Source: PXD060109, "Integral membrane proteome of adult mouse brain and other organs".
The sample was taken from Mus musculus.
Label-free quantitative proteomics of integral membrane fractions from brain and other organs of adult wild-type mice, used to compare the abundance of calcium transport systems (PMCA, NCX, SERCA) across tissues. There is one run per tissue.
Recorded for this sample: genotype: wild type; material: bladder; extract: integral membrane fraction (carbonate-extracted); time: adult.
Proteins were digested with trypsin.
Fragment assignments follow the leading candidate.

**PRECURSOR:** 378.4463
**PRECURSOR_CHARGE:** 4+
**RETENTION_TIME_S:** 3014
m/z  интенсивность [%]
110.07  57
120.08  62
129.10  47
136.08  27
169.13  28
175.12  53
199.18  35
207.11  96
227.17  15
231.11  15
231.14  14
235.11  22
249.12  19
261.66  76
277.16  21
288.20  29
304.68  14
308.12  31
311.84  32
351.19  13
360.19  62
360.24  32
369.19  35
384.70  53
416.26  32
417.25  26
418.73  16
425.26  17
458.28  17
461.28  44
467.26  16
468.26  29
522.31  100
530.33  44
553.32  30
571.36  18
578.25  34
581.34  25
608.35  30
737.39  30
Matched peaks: y1 (175.12); y3 (360.24); y4 (461.28); y4^2 (231.14); y5 (608.35); y5^2 (304.68); y6 (737.39); y7^2 (418.73); y8^2 (467.26); y8^3 (311.84); b4 (578.25); y6-H2O^2 (360.19); a2 (308.12); immonium F (120.08); immonium Y (136.08)
Putative IDs:
1. [Carbamidomethyl]-DYKNPVEFTGKR	0.30
2. DYK[Carbamidomethyl]NPVEFTGKR	0.20
3. D[Carbamidomethyl]YKNPVEFTGKR	0.20